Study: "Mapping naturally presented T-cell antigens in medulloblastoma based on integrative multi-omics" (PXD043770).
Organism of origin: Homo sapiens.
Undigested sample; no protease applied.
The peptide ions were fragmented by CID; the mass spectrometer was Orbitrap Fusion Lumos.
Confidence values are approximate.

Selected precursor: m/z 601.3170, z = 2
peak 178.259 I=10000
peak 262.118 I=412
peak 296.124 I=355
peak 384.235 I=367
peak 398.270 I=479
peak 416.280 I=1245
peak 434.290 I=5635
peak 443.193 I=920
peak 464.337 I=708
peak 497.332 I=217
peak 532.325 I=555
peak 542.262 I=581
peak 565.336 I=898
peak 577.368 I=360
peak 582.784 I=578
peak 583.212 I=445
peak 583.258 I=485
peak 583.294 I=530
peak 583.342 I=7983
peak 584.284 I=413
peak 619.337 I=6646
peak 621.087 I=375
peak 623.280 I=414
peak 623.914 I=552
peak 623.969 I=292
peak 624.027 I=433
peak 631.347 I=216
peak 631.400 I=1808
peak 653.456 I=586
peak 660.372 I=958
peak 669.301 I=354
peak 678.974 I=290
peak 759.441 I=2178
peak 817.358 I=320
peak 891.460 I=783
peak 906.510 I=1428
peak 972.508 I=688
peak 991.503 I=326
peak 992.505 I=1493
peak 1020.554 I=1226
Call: KLGFDVVFNY
Confidence: 90%
Modified residues: none
Molecular formula: C59H84N12O15
Theoretical neutral mass: 1200.6179 Da
Precursor mass error: +1.3 ppm
Bonds covered: 4 of 9
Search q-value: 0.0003
Protein: Prostaglandin reductase 1 (PTGR1, Q14914)
Position in protein: 184-193
Precursor neutral mass: 1200.619 Da
Residues whose order the peaks leave open: K1-V6
Assignments: 296.12 (y2), 443.19 (y3), 542.26 (y4), 660.37 (b6), 759.44 (b7), 906.51 (b8), 1020.55 (b9)